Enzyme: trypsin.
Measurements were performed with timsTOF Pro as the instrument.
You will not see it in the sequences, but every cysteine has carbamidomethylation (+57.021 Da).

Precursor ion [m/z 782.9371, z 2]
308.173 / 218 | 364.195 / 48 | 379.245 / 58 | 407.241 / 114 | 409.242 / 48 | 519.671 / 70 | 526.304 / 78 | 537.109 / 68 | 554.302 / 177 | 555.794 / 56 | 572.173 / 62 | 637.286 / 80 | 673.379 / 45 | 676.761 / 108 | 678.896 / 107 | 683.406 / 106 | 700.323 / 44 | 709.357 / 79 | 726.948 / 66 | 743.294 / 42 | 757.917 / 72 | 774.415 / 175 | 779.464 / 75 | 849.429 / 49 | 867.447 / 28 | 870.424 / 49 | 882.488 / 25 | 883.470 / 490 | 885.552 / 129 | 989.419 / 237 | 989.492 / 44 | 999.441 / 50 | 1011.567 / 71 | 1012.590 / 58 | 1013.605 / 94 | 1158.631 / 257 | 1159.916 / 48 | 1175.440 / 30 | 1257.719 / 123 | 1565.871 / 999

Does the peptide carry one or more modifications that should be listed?
The answer is no.

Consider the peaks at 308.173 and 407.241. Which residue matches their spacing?
The interval measures 99.068 and matches valine (V), residue mass 99.068.

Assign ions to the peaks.
883.470 (y7), 1011.567 (y8 +K), 1158.631 (y9 +F), 1257.719 (y10 +V), 678.896 (y11²⁺ +V), 308.173 (b3 +AHV), 407.241 (b4 +V), 554.302 (b5 +F), 779.464 (b7 +KP), 379.245 (a4), 774.415 (precursor-NH3²⁺)

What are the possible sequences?
AHVVFKPNLQQQR
ID confidence: 99%

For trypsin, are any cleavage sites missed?
Zero missed sites.

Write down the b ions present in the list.
b3, b4, b5 and b7.